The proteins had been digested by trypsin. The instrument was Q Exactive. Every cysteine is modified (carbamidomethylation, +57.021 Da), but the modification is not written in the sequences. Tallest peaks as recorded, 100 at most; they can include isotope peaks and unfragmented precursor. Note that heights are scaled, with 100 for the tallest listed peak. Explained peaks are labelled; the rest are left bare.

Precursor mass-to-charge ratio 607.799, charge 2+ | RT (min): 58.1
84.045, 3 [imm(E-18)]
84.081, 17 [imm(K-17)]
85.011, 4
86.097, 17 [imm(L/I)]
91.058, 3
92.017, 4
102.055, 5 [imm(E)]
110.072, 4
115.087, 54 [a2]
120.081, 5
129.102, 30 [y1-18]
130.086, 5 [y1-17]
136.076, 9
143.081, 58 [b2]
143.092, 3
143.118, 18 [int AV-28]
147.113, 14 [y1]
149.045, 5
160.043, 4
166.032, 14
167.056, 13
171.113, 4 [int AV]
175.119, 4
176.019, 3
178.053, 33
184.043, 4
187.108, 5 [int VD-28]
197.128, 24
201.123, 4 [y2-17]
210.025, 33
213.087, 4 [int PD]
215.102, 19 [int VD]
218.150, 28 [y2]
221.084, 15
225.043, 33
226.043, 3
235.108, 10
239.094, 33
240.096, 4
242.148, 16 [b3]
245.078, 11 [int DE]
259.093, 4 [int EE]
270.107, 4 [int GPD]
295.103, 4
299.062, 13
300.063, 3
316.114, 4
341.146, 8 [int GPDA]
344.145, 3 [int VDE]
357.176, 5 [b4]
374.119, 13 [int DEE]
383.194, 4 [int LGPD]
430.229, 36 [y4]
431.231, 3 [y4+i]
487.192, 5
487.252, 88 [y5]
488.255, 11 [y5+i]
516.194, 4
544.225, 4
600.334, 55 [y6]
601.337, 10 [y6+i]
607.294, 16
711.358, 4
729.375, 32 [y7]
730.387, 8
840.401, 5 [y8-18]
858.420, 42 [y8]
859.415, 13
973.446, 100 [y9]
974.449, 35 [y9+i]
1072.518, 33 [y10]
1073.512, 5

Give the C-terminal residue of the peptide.
Lysine, i.e. K.

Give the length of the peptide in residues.
A total of 12 residues.

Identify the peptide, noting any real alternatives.
1) AAVDEELGPDAK | 0.99

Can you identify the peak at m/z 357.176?
m/z 357.176 is b4: the first 4 residues (AAVD), charge 1+.

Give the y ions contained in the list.
y1, y2, y4, y5, y6, y7, y8, y9 and y10.